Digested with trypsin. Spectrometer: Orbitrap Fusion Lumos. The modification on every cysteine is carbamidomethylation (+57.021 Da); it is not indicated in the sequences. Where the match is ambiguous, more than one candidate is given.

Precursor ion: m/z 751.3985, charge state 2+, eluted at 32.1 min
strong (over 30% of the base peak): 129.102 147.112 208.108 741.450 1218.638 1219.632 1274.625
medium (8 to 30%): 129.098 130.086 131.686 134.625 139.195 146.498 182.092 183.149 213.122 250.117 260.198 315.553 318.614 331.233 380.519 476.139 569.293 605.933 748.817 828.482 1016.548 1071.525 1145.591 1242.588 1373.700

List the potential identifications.
KVEEGMSPIEAAIK - 0.99

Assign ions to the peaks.
147.112 (y1), 260.198 (y2), 331.233 (y3), 741.450 (y7), 828.482 (y8), 1016.548 (y10), 1145.591 (y11), 1274.625 (y12), 1373.700 (y13), 1242.588 (b12), 129.102 (y1-H2O), 130.086 (y1-NH3)

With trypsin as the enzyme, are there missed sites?
The number of missed sites is 1: after K1.

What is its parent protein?
Acriflavin resistance protein (Fjoh_2940, A5FFQ9), residues 413 to 426.

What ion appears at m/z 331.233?
The peak at m/z 331.233 is the ion y3, which here means the last 3 residues (AIK), charge 1+.